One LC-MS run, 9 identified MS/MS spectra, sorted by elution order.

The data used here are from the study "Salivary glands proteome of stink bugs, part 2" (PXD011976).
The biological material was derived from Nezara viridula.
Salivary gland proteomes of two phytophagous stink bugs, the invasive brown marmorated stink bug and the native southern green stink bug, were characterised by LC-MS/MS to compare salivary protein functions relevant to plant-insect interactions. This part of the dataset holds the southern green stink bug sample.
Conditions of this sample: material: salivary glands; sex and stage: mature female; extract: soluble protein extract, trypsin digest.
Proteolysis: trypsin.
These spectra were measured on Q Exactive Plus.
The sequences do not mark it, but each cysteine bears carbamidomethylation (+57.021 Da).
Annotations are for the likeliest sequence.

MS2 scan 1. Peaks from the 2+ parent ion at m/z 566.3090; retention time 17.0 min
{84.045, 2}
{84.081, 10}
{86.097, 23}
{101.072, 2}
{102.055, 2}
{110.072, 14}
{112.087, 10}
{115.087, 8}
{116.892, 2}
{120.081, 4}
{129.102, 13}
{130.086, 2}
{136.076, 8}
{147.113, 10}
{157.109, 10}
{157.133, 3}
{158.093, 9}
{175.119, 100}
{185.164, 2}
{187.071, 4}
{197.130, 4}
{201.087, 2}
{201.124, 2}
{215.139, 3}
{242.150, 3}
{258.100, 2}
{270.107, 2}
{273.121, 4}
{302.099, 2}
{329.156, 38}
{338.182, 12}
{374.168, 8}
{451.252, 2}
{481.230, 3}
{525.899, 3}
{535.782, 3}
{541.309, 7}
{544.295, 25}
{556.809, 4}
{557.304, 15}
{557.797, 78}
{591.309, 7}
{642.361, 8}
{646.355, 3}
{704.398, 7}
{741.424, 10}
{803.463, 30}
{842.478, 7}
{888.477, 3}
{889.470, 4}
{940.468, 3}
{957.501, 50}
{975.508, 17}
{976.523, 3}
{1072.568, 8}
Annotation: y1 (175.119); precursor-17^2 (557.797); b9 (957.501); b3 (329.156); y7 (803.463); imm. L/I (86.097); y9 (975.508); precursor-18^2 (557.304); imm. R-17 (112.087); b7 (741.424); y1-18 (157.109); y1-17 (158.093); y3-17 (374.168); b6 (642.361); b8 (842.478); y6 (704.398); b5 (541.309); y5 (591.309); internal IT-18 (197.130); y2-17 (273.121); b9-17 (940.468); internal IT (215.139); internal TV (201.124)
Assignment: RGDVITVTDR
Estimated probability: 99%
Mods: none
Neutral mass: 1130.603 Da
Order taken from the database: G2-D3

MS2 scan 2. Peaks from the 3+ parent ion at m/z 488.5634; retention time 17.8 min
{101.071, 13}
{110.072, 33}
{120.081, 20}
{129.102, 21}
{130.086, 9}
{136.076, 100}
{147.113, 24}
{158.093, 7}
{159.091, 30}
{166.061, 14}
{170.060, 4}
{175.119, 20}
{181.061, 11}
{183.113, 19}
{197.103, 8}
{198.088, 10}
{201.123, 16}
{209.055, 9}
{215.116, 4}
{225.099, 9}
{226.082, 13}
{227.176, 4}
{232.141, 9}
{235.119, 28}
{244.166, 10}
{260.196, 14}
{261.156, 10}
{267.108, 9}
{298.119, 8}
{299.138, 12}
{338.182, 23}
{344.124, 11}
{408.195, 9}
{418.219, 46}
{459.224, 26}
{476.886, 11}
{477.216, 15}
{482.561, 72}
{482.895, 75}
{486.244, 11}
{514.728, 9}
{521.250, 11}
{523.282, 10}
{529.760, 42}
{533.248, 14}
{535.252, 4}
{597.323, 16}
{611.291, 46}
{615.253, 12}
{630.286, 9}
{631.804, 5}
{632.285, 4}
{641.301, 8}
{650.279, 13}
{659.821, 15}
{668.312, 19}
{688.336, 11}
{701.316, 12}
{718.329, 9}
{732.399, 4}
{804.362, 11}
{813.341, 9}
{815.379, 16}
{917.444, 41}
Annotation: imm. Y (136.076); precursor-18^3 13C (482.895); precursor-18^3 (482.561); y3 (418.219); y10^2 (611.291); y9^2 (529.760); imm. W (159.091); y1 (175.119); y11^2 (668.312); y7 (815.379); y4 (533.248); b2-17 (226.082); a1 (101.071); y8^2 (486.244); y9-17^2 (521.250); y7^2 (408.195); y6 (718.329); b2-18 (225.099); b9-18^2 (514.728); y2 (232.141); y1-17 (158.093); b5-17 (632.285); a2 (215.116)
Assignment: QNYSRPGQDWGR
Estimated probability: 99%
Mods: none
Neutral mass: 1462.668 Da
Order taken from the database: G7-Q8

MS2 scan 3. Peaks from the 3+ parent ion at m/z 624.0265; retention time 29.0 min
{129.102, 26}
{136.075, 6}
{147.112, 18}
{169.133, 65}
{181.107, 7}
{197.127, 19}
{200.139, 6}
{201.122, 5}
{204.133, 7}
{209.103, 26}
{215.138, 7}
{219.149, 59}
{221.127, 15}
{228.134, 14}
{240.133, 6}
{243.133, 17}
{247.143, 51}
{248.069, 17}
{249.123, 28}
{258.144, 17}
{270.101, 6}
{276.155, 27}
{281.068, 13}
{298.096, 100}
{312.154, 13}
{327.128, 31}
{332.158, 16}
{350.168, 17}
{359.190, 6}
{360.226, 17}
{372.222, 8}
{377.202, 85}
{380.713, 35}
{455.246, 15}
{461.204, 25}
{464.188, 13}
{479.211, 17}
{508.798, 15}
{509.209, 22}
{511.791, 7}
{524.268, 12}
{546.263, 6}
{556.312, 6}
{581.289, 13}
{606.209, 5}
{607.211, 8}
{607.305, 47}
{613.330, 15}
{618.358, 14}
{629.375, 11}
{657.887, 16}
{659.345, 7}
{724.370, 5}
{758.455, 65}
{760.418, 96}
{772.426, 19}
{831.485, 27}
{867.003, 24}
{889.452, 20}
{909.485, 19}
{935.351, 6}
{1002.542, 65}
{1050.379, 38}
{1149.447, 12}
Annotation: y16^2 (831.485); b2 (209.103); y1-18 (129.102); y17^2 (867.003); y1 (147.112); b12^2 (657.887); b9^2 (508.798); y7 (613.330); y5-18^2 (221.127); precursor-17^3 (618.358); b11^2 (629.375); y2 (204.133); a2 (181.107); y6 (556.312); y8-17 (724.370)
Assignment: HALQRPLSLIQGPPGTGK
Estimated probability: 90%
Mods: none
Neutral mass: 1869.058 Da
Order taken from the database: L3-L9, I10-Q11, P13-T16

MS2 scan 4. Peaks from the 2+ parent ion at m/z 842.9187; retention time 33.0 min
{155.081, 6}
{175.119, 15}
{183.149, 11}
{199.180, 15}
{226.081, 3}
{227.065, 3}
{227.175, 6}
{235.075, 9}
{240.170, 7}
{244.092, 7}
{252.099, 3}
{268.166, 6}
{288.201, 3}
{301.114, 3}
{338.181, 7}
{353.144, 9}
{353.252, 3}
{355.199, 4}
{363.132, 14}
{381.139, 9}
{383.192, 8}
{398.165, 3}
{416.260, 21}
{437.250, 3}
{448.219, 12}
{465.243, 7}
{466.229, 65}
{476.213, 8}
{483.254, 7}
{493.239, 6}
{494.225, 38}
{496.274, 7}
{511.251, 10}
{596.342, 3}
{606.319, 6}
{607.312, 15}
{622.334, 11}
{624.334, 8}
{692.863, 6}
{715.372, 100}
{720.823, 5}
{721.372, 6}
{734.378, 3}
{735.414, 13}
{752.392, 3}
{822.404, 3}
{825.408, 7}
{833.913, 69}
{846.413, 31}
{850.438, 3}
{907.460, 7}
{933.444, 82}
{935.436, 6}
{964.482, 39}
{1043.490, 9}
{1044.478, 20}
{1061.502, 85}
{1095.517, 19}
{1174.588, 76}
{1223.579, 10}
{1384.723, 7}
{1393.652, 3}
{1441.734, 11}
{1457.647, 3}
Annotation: y6 (715.372); y9 (1061.502); y8 (933.444); y10 (1174.588); precursor-18^2 (833.913); b5-17 (494.225); y7 (846.413); y3 (416.260); y9-17 (1044.478); internal IL-28 (199.180); b6-17 (607.312); y1 (175.119); y13 (1441.734); b5 (511.251); b4-17 (381.139); y9-18 (1043.490); b6 (624.334); internal DGPI (383.192); b2 (244.092); a5 (483.254); y12 (1384.723); y12^2 (692.863); internal IL (227.175); internal GP (155.081); y13^2 (721.372); internal GPI (268.166); b5-18 (493.239); b6-18 (606.319); b3 (301.114); b2-18 (226.081); b7-18 (734.378); a6 (596.342); y2 (288.201); b7 (752.392); b8-17 (822.404); b2-17 (227.065); b4 (398.165)
Assignment: QDGPILQSMPSDQLR
Estimated probability: 99%
Mods: none
Neutral mass: 1683.823 Da
Order taken from the database: Q1-D2, P10-D12

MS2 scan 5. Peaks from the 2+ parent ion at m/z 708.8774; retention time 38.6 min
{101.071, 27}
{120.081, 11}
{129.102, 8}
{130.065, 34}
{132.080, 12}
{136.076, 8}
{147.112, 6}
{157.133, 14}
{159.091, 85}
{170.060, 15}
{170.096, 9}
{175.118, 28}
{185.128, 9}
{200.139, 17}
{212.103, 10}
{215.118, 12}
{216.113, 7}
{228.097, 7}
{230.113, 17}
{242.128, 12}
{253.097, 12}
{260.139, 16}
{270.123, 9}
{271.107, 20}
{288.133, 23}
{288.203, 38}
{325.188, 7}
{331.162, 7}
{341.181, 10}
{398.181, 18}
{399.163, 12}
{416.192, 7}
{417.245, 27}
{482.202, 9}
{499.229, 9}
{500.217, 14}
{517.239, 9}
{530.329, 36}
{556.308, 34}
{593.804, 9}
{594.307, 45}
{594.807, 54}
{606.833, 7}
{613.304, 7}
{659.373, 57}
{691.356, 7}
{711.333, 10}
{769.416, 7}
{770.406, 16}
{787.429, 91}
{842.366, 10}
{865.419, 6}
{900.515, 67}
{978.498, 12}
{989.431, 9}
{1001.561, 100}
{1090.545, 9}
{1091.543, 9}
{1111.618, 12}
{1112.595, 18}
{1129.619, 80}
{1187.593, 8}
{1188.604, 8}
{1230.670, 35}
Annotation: y8 (1001.561); y6 (787.429); imm. W (159.091); y9 (1129.619); y7 (900.515); y5 (659.373); y2 (288.203); y4 (530.329); y10 (1230.670); y9-18^2 (556.308); y1 (175.118); imm. Q (101.071); y3 (417.245); b2 (288.133); b3-18 (398.181); y9-17 (1112.595); internal TQ (230.113); y6-17 (770.406); a2 (260.139); b4-17 (500.217); b3-17 (399.163); y9-18 (1111.618); internal TQ-18 (212.103); b2-18 (270.123); b4 (517.239); b4-18 (499.229); y6-18 (769.416); y10-18^2 (606.833); b3 (416.192); internal TQT (331.162)
Assignment: WTQTLQELEIR
Estimated probability: 99%
Mods: none
Neutral mass: 1415.740 Da
Order taken from the database: none

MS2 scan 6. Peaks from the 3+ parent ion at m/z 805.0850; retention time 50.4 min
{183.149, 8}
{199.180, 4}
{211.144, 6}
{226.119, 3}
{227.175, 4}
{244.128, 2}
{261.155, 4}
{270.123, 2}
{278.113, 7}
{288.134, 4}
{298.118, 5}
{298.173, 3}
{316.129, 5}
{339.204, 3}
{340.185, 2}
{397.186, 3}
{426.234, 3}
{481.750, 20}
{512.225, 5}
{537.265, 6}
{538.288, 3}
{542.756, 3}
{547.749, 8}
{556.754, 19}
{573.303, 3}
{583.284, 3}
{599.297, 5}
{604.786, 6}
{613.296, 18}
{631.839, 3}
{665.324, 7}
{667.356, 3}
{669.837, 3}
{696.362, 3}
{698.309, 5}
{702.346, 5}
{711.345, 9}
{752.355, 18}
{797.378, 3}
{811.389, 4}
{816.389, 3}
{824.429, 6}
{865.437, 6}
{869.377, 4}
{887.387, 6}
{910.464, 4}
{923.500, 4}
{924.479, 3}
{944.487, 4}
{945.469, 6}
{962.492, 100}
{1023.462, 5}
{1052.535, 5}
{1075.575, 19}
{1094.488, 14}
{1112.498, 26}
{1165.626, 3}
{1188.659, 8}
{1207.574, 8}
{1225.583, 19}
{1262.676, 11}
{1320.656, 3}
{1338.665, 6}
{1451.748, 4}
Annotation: y9 (962.492); b10 (1112.498); y9^2 (481.750); y10 (1075.575); b10^2 (556.754); b11 (1225.583); y7 (752.355); b11^2 (613.296); b10-18 (1094.488); y11 (1188.659); b10-18^2 (547.749); internal IP-28 (183.149); b11-18 (1207.574); y6 (665.324); b11-17^2 (604.786); b12 (1338.665); b7 (887.387); y4 (537.265); y9-17 (945.469); y8 (865.437); internal IP (211.144); b2-18 (298.118); b2 (316.129); b9-18^2 (512.225); b7-18 (869.377); y2 (261.155); internal II (227.175); y9-18 (944.487); internal II-28 (199.180); b13 (1451.748); a2 (288.134); internal PGA (226.119); y10^2 (538.288); b3-18 (397.186); b12^2 (669.837); internal PLSGA (426.234); internal PLSGAF (573.303); b12-18 (1320.656); internal PLS (298.173); internal PGAI (339.204); y2-17 (244.128)
Assignment: EWVDKNDPGAIIIPLSGAFENK
Estimated probability: 99%
Mods: none
Neutral mass: 2412.233 Da
Order taken from the database: E1-W2, V3-D7, P8-A10, G17-A18, F19-E20, N21-K22
Likely also present: YNAPLEVLPYFER, charge 2, m/z 805.91; its peaks: b2 (278.113); y5 (711.345); y6 (824.429); y7 (923.500); y8 (1052.535); y9 (1165.626); y10 (1262.676)

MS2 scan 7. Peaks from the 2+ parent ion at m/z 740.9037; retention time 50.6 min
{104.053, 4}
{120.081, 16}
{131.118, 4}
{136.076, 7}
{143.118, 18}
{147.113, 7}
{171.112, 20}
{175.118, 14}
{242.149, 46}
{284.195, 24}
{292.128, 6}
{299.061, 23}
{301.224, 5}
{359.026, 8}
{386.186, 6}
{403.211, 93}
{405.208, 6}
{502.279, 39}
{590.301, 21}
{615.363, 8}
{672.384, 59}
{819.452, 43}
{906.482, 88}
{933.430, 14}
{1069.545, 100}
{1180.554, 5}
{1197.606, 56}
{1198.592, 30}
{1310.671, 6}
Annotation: y9 (1069.545); y3 (403.211); y8 (906.482); y6 (672.384); y10 (1197.606); internal IQ (242.149); y7 (819.452); y4 (502.279); b3 (284.195); y10-18^2 (590.301); b2 (171.112); a2 (143.118); imm. F (120.081); y1 (175.118); y5 (615.363); imm. Y (136.076); y3-17 (386.186); internal QY (292.128); imm. M (104.053)
Assignment: GLIQYSFGIVPMR
Estimated probability: 99%
Mods: none
Neutral mass: 1479.793 Da
Order taken from the database: G1-L2, P11-M12

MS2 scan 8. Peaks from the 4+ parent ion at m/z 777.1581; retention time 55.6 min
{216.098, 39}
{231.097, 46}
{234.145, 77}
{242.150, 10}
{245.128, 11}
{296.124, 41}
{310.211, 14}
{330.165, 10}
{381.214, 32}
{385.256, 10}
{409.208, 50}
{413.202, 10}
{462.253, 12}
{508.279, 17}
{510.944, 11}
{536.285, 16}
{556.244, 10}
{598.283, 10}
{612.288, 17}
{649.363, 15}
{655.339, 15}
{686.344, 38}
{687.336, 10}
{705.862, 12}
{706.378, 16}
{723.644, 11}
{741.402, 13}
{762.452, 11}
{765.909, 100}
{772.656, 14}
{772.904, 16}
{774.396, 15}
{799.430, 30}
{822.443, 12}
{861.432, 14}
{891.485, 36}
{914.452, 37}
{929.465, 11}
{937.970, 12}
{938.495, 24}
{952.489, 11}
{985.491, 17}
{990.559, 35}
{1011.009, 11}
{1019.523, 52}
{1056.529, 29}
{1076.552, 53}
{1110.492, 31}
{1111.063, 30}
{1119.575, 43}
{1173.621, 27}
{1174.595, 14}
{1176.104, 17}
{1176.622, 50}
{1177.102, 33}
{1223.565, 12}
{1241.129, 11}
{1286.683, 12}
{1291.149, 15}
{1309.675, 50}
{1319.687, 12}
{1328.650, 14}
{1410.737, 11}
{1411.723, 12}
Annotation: y2 (234.145); y19^2 (1019.523); y13 (1309.675); b4-17 (409.208); internal TE (231.097); y21^2 (1119.575); b3-17 (296.124); b2 (216.098); y6 (686.344); y8 (914.452); y7 (799.430); y21-17^2 (1111.063); y10 (1056.529); b9-17 (938.495); y9 (985.491); y22^2 (1176.104); b5-17 (508.279); precursor-17^4 (772.904); y15^2 (774.396); y24^2 (1291.149); y13^2 (655.339); b12-18 (1328.650); internal PLV (310.211); precursor-18^4 (772.656); y4 (462.253); y18^2 (937.970); y14^2 (705.862); y14 (1410.737); y19-17^2 (1011.009); y18-17^2 (929.465); internal VTE (330.165); internal VAA (242.150)
Assignment: QSPLVTELSLYDIVHTPGVAADLSHIDSK
Estimated probability: 99%
Mods: none
Neutral mass: 3104.603 Da
Order taken from the database: Q1-S2, P3-V5, T6-E7, S9-L10, D12-V14, P17-V19, S24-H25, I26-D27, S28-K29

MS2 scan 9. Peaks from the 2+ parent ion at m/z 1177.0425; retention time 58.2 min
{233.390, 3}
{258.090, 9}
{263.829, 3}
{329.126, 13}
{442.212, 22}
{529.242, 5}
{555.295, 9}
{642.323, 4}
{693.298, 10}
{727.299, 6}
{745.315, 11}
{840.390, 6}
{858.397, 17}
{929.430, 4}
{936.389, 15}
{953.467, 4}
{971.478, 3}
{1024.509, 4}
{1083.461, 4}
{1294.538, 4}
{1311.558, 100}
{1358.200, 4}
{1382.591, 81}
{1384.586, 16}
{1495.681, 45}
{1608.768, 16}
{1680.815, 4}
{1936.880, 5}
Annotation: y11 (1311.558); y12 (1382.591); y13 (1495.681); internal PCAL (442.212); b8 (858.397); y14 (1608.768); y8 (936.389); internal PCA (329.126); b7 (745.315); y6 (693.298); internal PCALI (555.295); internal PC (258.090); y15^2 (840.390); b7-18 (727.299); y17 (1936.880); b10-18 (1024.509); y9 (1083.461); y11-17 (1294.538); b9-18 (953.467); b9 (971.478)
Assignment: LTDSPCALIAPMFGWSGNMER
Estimated probability: 90%
Mods: only the fixed ones
Neutral mass: 2352.070 Da
Order taken from the database: L1-S4, P5-C6, P11-M12, G14-W15, S16-R21